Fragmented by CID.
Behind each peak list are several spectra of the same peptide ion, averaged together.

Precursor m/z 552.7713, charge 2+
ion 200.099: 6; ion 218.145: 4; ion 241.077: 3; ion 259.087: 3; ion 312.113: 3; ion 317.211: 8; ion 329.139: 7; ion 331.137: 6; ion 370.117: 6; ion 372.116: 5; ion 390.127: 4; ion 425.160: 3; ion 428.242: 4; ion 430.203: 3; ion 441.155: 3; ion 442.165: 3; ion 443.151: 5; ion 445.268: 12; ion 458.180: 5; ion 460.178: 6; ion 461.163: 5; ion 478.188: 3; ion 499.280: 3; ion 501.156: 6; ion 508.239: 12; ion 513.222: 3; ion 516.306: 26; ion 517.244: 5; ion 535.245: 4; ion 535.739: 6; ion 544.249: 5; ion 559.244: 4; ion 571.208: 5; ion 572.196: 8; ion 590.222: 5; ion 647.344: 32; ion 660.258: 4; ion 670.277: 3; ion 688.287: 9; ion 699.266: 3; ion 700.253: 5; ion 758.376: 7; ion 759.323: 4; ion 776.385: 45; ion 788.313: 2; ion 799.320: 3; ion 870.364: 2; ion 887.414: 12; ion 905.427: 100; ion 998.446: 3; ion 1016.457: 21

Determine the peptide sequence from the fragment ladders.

Given a precursor m/z of 552.7713 and a charge of 2+, the neutral mass equals 1103.528 Da.

y ions read from the C-terminal end; the starting point is water plus a proton (19.018):
y2 218.145: +199.127 = a gap, perhaps A + K
y3 317.211: +99.066 = V
y4 445.268: +128.057 = Q
y5 516.306: +71.038 = A
y6 647.344: +131.038 = M
y7 776.385: +129.041 = E
y8 905.427: +129.042 = E
From the last y ion up to MH+: 199.11 = a gap, perhaps A + Q

Reading the b ions from the N-terminus, with a proton (1.007) as the start:
b2 200.099: +199.092 = a gap, perhaps A + Q
b3 329.139: +129.040 = E
b4 458.180: +129.041 = E
b6 660.258: +202.078 = a gap, perhaps A + M, or C + V, or D + S, or T + T
b7 788.313: +128.055 = Q
The whole peptide (MH+ - H2O) lies 298.21 above the last b ion, matching a gap, left open

The steps fix <199.092>EEMAQV<199.127>, where a mass stands for residues that they leave open.

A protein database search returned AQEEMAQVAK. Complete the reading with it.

The gap of 199.092 is AQ, calculated 199.096.
The gap of 199.127 is AK, calculated 199.132.
The whole peptide comes to 1103.528 Da, against 1103.528 measured.

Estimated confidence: confident, 99%
Peak annotations: 218.145 y2, 317.211 y3, 445.268 y4, 516.306 y5, 647.344 y6, 776.385 y7, 905.427 y8, 517.244 y9++, 200.099 b2, 329.139 b3, 458.180 b4, 660.258 b6, 788.313 b7, 428.242 y4-NH3, 499.280 y5-NH3, 758.376 y7-H2O, 887.414 y8-H2O, 1016.457 y9-NH3, 508.239 y9-H2O++, 312.113 b3-NH3, 441.155 b4-NH3, 571.208 b5-H2O, 572.196 b5-NH3, 870.364 b8-NH3, 544.249 precursor-NH3++, 241.077 int(EE-H2O), 259.087 int(EE), 331.137 int(MAQ), 372.116 int(EEM-H2O), 390.127 int(EEM), 430.203 int(MAQV), 460.178 int(EMAQ), 461.163 int(EEMA)